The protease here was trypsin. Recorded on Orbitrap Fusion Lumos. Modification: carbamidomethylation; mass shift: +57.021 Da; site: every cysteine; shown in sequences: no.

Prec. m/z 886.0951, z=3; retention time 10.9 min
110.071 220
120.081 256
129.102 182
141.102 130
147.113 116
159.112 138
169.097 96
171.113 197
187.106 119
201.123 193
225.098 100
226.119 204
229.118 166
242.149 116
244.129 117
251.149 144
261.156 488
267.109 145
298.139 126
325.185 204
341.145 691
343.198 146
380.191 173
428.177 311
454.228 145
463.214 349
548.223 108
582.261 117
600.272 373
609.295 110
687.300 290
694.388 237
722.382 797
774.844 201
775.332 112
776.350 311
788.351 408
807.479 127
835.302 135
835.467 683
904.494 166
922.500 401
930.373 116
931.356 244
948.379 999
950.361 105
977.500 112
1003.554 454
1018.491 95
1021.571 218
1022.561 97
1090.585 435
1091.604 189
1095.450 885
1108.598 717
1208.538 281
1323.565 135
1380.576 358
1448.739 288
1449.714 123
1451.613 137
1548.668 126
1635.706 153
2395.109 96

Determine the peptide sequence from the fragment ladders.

The precursor appears at m/z 886.0951 with charge 3+; its neutral mass is 2655.263 Da.

y-ion ladder, read starting at the C-terminus, from H2O plus a proton (19.018):
y1 147.113: +128.095 = K
y2 261.156: +114.043 = N
y4 463.214: +202.058 = a gap consistent with A + M, or D + S
y5 600.272: +137.058 = H
y6 687.300: +87.028 = S
y7 788.351: +101.051 = T
y8 948.379: +160.028 = C(+57.02)
y9 1095.450: +147.071 = F
y10 1208.538: +113.088 = L/I
y11 1323.565: +115.027 = D
y12 1380.576: +57.011 = G
y13 1451.613: +71.037 = A
y14 1548.668: +97.055 = P
y15 1635.706: +87.038 = S
Last y -> MH+ (whole peptide): 1020.56 = a gap (residues unknown)

For the b series, read from the N-terminus and start from a proton (1.007):
b2 171.113: +170.106 = a gap consistent with A + V, or G + L/I
b3 242.149: +71.036 = A
b4 343.198: +101.049 = T
b? 722.382: +379.184 = a gap (residues unknown)
b? 835.467: +113.085 = L/I
b? 922.500: +87.033 = S
b? 1021.571: +99.071 = V
b? 1108.598: +87.027 = S
b? 1448.739: +340.141 = a gap (residues unknown)

The steps fix [170.106 Da]AT[379.184 Da]LSVSPAGDLFCTSH[202.058 Da]NK, where a mass stands for residues that they leave open. L is written for L/I.

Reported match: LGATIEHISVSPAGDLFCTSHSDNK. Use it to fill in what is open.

170.106 Da is LG, whose residues add up to 170.106.
379.184 Da is IEH, whose residues add up to 379.186.
202.058 Da is SD, whose residues add up to 202.059.
Whole peptide: calculated 2655.260 Da, measured 2655.263.

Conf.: 99%
Explained peaks:
Imm-H	110.071
Imm-F	120.081
y1-H2O+	129.102
int PA-CO	141.102
y1+	147.113
int SV-CO	159.112
int PA	169.097
b2+	171.113
int SV	187.106
int IS	201.123
int SH	225.098
int PAG	226.119
int DL	229.118
b3+	242.149
y2-NH3+	244.129
int HI	251.149
y2+	261.156
int EH	267.109
b4-H2O+	325.185
int PAGD	341.145
b4+	343.198
int IEH	380.191
int PAGDL	454.228
y4+	463.214
y9++	548.223
y5-H2O+	582.261
y5+	600.272
y6+	687.300
a7+	694.388
b7+	722.382
y14++	774.844
y7+	788.351
b8+	835.467
b9-H2O+	904.494
b9+	922.500
y8-H2O+	930.373
y8-NH3+	931.356
y8+	948.379
b10-H2O+	1003.554
b10+	1021.571
b11-H2O+	1090.585
y9+	1095.450
b11+	1108.598
y10+	1208.538
y11+	1323.565
y12+	1380.576
b15+	1448.739
y13+	1451.613
y14+	1548.668
y15+	1635.706